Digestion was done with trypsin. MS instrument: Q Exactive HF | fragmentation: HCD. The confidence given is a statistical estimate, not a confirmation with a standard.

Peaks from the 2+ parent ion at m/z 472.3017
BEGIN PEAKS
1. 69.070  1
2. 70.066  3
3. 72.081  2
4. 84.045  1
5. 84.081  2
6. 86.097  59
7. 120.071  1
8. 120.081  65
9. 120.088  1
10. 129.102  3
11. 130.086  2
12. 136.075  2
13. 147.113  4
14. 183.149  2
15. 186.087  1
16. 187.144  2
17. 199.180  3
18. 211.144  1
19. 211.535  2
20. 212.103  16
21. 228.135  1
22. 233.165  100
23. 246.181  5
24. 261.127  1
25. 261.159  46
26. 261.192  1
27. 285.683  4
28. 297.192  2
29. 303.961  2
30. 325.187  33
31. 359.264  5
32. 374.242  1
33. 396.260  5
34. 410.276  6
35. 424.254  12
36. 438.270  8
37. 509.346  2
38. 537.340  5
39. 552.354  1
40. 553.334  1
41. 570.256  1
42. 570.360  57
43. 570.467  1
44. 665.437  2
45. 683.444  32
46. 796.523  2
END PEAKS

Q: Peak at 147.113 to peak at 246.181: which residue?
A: The residue matching the gap of 99.068 is valine (V), residue mass 99.068.

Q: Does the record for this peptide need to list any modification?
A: No modifications to list.

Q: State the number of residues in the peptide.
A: It contains 8 residues.

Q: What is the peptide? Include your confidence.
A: FIIPNIVK (prob. 99%)

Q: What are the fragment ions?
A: imm(P) 70.07 | imm(V) 72.08 | imm(K-NH3) 84.08 | imm(L/I) 86.10 | imm(F) 120.08 | y1-H2O 129.10 | y1-NH3 130.09 | y1 147.11 | int(IP-CO) 183.15 | int(IP) 211.14 | int(PN) 212.10 | int(NI) 228.14 | a2 233.17 | y2 246.18 | b2 261.16 | y5++ 285.68 | int(IPN) 325.19 | y3 359.26 | b3 374.24 | int(PNIV) 424.25 | int(IIPN) 438.27 | y5-NH3 553.33 | y5 570.36 | y6 683.44 | y7 796.52

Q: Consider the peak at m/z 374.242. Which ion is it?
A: That peak, m/z 374.242, is b3: the first 3 residues (FII), charge 1+.

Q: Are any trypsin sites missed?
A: No site was missed.

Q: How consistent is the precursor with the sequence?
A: Since the calculated m/z is 472.3024, the error works out to -1.5 ppm.

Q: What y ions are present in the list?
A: y1, y2, y3, y5, y6 and y7.